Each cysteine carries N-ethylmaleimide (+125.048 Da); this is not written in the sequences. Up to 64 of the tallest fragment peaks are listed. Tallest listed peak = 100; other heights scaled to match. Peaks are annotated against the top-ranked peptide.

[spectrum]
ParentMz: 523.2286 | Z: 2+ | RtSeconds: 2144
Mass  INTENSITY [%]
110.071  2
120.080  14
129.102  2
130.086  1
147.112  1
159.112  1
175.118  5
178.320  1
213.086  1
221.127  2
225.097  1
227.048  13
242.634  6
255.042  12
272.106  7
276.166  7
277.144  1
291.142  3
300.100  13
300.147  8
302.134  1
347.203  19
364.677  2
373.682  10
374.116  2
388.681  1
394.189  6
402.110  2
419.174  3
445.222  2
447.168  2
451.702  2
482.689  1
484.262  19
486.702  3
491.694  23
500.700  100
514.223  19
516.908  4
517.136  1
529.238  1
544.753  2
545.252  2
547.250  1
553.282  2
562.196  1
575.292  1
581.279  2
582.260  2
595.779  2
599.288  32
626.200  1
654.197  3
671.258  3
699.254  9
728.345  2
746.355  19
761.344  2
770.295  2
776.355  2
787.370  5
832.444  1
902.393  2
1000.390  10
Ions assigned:
* 175.118 = y1
* 276.166 = y2
* 347.203 = y3
* 484.262 = y4
* 242.634 = y4^2
* 599.288 = y5
* 300.147 = y5^2
* 746.355 = y6
* 373.682 = y6^2
* 300.100 = b2
* 447.168 = b3
* 562.196 = b4
* 699.254 = b5
* 770.295 = b6
* 581.279 = y5-H2O
* 582.260 = y5-NH3
* 291.142 = y5-H2O^2
* 728.345 = y6-H2O
* 364.677 = y6-H2O^2
* 272.106 = a2
* 419.174 = a3
* 671.258 = a5
* 514.223 = precursor-H2O^2
* 110.071 = imm H
* 120.080 = imm F
Match: CAFDHATR 99%
Formula: C44H64N14O14S | Monoisotopic mass: 1044.4447 Da | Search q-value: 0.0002 | Source protein: Complex III subunit 7 (AAT19DRAFT_15681, A0A2T0A7X4) | Order taken from the database: C1-A2

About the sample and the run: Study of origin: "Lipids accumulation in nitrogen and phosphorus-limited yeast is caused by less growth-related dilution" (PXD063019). Species listed for the study: Yarrowia lipolytica and Rhodotorula toruloides. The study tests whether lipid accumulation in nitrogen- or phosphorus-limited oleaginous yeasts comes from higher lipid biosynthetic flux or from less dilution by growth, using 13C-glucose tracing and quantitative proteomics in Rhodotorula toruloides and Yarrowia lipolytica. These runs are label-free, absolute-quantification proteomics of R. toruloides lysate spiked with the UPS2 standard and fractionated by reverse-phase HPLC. The sample: strain: IFO0880; material: cells; method: label-free data-dependent acquisition, Orbitrap Fusion Lumos. Digestion enzyme: trypsin. How were the ions fragmented? By HCD.